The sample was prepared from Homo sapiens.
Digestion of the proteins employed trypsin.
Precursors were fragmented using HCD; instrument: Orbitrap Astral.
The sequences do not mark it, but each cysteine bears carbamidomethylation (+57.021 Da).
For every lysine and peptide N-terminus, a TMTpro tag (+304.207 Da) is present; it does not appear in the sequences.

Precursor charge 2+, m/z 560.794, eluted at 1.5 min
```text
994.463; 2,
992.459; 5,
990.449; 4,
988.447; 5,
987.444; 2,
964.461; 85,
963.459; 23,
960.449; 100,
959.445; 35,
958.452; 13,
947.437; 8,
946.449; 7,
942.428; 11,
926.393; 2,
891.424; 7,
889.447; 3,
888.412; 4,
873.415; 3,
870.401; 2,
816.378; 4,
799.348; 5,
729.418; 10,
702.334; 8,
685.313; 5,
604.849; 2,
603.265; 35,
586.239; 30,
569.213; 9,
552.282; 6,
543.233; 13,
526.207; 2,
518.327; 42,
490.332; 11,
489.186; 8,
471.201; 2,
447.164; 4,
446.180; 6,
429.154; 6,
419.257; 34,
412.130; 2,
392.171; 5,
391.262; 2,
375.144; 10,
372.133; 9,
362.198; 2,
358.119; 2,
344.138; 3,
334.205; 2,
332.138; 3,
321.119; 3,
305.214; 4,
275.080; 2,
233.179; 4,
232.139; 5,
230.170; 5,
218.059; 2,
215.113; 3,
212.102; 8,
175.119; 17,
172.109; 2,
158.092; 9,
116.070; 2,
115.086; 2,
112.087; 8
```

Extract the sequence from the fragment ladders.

At charge 2+, a precursor m/z of 560.794 gives a neutral mass of 1119.573 Da.

Series: y; read from: C-terminus; start: water plus a proton (19.018):
y1 175.119: +156.101 = R
y2 232.139: +57.020 = G
y3 392.171: +160.032 = C(+57.02)
y5 603.265: +211.094 = tentatively N + P, order unknown
y6 702.334: +99.069 = V
From the end of the y ladder to the whole peptide (MH+): 418.25 = N with the terminal +304.21

b series, read from the N-terminus, beginning at a proton (1.007):
b1 419.257: +418.250 = N with the terminal +304.21
b2 518.327: +99.070 = V
b4 729.418: +211.091 = tentatively N + P, order unknown
b5 889.447: +160.029 = C(+57.02)
From the end of the b ladder to the whole peptide (MH+, less water): 213.12 = tentatively G + R, or N + V, order unknown

That gives NV{211.091}CGR; these steps do not settle the rest.

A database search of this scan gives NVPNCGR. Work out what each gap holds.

- PN: calculated 211.096, observed 211.091
Calculated mass 1119.578 Da; observed 1119.573 Da.

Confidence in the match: high, 99%
What each peak is:
y1: 175.119
y2: 232.139
y3: 392.171
y5: 603.265
y6: 702.334
b1: 419.257
b2: 518.327
b4: 729.418
b5: 889.447
y1-NH3: 158.092
y2-NH3: 215.113
y3-NH3: 375.144
y4-NH3: 489.186
y5-NH3: 586.239
y6-NH3: 685.313
a1: 391.262
a2: 490.332
precursor-NH3^2: 552.282
PNC internal: 372.133
PNCG internal: 429.154
VPNC internal: 471.201
R-NH3 immonium: 112.087
intact tag: 305.214